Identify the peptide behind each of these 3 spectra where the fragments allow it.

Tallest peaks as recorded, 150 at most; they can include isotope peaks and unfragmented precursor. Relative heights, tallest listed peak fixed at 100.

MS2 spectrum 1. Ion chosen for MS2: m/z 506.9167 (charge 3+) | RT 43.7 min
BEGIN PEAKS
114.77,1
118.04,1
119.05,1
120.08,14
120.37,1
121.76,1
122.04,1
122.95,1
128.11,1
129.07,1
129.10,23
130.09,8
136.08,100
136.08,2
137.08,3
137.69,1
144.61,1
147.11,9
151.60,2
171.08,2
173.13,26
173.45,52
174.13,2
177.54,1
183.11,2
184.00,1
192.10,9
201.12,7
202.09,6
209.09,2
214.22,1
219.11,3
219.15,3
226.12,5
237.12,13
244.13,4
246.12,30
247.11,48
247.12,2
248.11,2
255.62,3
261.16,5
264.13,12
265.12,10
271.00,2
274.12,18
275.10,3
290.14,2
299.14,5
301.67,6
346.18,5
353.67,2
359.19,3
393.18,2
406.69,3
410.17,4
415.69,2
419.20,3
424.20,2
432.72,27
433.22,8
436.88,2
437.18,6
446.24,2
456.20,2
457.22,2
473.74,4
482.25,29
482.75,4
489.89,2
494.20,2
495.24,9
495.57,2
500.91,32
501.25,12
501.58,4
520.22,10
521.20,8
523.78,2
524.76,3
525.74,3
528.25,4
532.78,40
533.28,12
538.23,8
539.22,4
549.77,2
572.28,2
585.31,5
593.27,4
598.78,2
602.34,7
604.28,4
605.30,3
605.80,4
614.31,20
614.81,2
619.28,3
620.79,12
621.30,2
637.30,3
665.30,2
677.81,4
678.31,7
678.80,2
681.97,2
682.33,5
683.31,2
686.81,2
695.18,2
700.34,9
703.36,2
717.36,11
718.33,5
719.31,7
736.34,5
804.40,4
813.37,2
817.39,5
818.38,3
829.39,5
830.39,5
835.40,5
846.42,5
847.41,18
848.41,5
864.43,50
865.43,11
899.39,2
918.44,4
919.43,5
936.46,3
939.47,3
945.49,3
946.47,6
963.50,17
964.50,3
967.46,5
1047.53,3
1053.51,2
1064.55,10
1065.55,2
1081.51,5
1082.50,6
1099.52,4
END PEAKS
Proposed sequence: QYYTVFDRANNK
Assignment confidence: 99%
Mass error: +1.3 ppm
Explained intensity: 70%
Protein's organism: Sus scrofa
Assignments: 147.11 = y1, 261.16 = y2, 446.24 = y4, 602.34 = y5, 301.67 = y5^2+, 717.36 = y6, 359.19 = y6^2+, 864.43 = y7, 432.72 = y7^2+, 963.50 = y8, 482.25 = y8^2+, 1064.55 = y9, 532.78 = y9^2+, 614.31 = y10^2+, 686.81 = b11^2+, 129.10 = y1-H2O, 130.09 = y1-NH3, 244.13 = y2-NH3, 585.31 = y5-NH3, 700.34 = y6-NH3, 846.42 = y7-H2O, 847.41 = y7-NH3, 424.20 = y7-NH3^2+, 945.49 = y8-H2O, 946.47 = y8-NH3, 473.74 = y8-NH3^2+, 1047.53 = y9-NH3, 523.78 = y9-H2O^2+, 605.30 = y10-H2O^2+, 605.80 = y10-NH3^2+, 274.12 = b2-H2O, 275.10 = b2-NH3, 437.18 = b3-H2O, 538.23 = b4-H2O, 539.22 = b4-NH3, 637.30 = b5-H2O, 899.39 = b7-H2O, 528.25 = b8-H2O^2+, 620.79 = b10-H2O^2+, 677.81 = b11-H2O^2+, 678.31 = b11-NH3^2+, 264.13 = a2, 500.91 = p-H2O^3+, 173.13 = internal TV-CO, 183.11 = internal TV-H2O, 201.12 = internal TV, 237.12 = internal YT-CO, 247.11 = internal YT-H2O, 265.12 = internal YT, 419.20 = internal FDR, 457.22 = internal DRAN, 120.08 = Imm-F, 136.08 = Imm-Y, 137.08 = Imm-Y 13C, 174.13 = internal TV-CO 13C, 248.11 = internal YT-H2O 13C, 433.22 = y7^2+ 13C, 482.75 = y8^2+ 13C, 501.25 = p-H2O^3+ 13C, 501.58 = p-H2O^3+ 13C2, 533.28 = y9^2+ 13C, 614.81 = y10^2+ 13C, 678.80 = b11-NH3^2+ 13C, 848.41 = y7-NH3 13C, 865.43 = y7 13C, 964.50 = y8 13C, 1065.55 = y9 13C

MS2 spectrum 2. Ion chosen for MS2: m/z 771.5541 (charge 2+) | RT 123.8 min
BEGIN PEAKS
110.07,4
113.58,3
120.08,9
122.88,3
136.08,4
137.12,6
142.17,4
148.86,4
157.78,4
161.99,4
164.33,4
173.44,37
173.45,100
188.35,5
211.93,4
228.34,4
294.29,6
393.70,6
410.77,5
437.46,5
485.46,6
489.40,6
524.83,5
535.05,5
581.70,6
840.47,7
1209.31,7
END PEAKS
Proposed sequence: unidentified

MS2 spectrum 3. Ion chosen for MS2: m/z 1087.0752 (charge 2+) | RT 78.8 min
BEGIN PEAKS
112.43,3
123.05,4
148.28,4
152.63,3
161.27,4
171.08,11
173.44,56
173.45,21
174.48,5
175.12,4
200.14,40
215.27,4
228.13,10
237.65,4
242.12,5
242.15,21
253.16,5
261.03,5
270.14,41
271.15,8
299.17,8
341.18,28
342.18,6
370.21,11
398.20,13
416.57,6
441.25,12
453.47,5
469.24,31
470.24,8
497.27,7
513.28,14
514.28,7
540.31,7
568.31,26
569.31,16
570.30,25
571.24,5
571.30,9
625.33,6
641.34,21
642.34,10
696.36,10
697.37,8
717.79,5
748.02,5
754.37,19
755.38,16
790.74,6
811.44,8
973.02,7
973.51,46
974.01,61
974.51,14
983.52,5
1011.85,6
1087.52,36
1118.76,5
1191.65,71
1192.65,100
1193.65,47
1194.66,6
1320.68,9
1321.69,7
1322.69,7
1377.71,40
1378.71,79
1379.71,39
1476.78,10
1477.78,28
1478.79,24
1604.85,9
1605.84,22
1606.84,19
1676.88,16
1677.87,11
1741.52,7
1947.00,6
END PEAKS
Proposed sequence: none found

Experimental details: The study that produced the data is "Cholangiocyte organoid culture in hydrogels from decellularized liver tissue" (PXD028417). Source organism: Homo sapiens. Lyophilized organoid/hydrogel samples extracted in 8 M urea, reduced, alkylated, trypsin digested, C18 desalted; nanoLC (PepMap C18, 2 h gradient) on Orbitrap Fusion, positive DDA with HCD. Peptides were produced with trypsin as the protease. Fragment spectra were generated by HCD and measured on Orbitrap Fusion.